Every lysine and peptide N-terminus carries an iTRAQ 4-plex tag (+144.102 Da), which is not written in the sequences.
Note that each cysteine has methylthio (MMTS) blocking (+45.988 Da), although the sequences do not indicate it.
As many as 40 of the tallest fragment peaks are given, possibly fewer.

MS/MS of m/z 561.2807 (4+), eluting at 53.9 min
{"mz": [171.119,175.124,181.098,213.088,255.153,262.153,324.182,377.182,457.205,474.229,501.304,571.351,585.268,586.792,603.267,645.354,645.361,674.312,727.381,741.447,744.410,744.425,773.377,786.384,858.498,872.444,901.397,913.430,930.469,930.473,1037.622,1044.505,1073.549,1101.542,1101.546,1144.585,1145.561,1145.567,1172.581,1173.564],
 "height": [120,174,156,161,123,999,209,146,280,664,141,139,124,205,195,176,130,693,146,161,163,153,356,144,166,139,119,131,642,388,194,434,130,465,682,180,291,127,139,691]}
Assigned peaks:
* 213.088 = PD internal
* 262.153 = y2
* 377.182 = y3
* 457.205 = y4-17
* 474.229 = y4
* 585.268 = y5-18
* 586.792 = b10^2+
* 603.267 = y5
* 674.312 = y6
* 727.381 = b5-17
* 744.410 = b5
* 773.377 = y7
* 872.444 = y8
* 930.473 = b7
* 1044.505 = b8
* 1073.549 = a9
* 1101.542 = b9
* 1144.585 = a10
* 1172.581 = b10
Possible peptides:
* SIRNEADNGAPTVVAEPDSR, 0.99
Modified residues: only the fixed ones | Mass error: -7.6 ppm | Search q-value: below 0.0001 | Order taken from the database: S1-E5, A6-D7, P11-T12, S19-R20

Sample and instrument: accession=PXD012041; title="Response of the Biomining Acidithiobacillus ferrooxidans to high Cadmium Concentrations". Sampled organism(s): Acidithiobacillus ferrooxidans ATCC 53993. Experimental condition: strain: ATCC 53993; material: cells; itraq mix: control (114), adapted to 100 mM CdSO4 (115), 60 min shock in 75 mM CdSO4 (116). The sample was digested using trypsin. Measurements were performed with TripleTOF 5600 as the instrument.